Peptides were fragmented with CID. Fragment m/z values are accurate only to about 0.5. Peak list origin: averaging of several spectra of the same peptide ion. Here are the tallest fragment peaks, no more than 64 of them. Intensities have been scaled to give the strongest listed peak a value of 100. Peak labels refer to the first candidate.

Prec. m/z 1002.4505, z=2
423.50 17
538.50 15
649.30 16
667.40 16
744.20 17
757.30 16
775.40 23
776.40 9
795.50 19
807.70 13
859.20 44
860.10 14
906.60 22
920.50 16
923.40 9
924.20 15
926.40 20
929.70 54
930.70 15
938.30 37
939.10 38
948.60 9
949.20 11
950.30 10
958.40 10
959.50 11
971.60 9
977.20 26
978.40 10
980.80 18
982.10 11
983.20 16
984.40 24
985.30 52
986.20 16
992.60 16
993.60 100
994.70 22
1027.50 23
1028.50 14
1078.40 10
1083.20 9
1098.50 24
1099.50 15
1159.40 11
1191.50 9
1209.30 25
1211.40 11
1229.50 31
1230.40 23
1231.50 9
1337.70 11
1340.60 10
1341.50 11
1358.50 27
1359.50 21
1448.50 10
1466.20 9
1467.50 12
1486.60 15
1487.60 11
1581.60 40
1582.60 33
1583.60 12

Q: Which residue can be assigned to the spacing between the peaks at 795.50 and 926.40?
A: The observed gap, 130.90, agrees with the residue mass of methionine (M), 131.04.

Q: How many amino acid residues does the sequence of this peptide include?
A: Number of residues: 17.

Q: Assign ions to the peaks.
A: {"667.40": "y5", "795.50": "y6 +K", "926.40": "y7 +M", "1027.50": "y8 +T", "1098.50": "y9 +A", "1229.50": "y10 +M", "1358.50": "y11 +E", "1486.60": "y12 +K", "859.20": "y14 2+ +TE", "923.40": "y15 2+ +E", "775.40": "b7", "1078.40": "b10 +MAT", "1209.30": "b11 +M", "1337.70": "b12 +K", "1581.60": "b14 +ED", "929.70": "b16 2+ +FE", "649.30": "y5-H2O", "1340.60": "y11-H2O", "1341.50": "y11-NH3", "757.30": "b7-H2O", "1191.50": "b11-H2O", "1448.50": "b13-H2O", "993.60": "prec-H2O 2+", "776.40": "b7 isotope", "1028.50": "y8 isotope", "1099.50": "y9 isotope", "1230.40": "y10 isotope", "1359.50": "y11 isotope", "1487.60": "y12 isotope", "1582.60": "b14 isotope"}

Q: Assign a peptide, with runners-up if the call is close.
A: SAETEKEMATMKEDFEK (confidence 0.99)

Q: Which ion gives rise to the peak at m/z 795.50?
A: The peak at m/z 795.50 belongs to y6, i.e. the last 6 residues (KEDFEK), charge 1+.

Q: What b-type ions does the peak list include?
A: b7, b10, b11, b12, b14 and b16.

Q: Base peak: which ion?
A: m/z 993.60 is due to prec-H2O 2+, that is, the whole peptide after loss of water.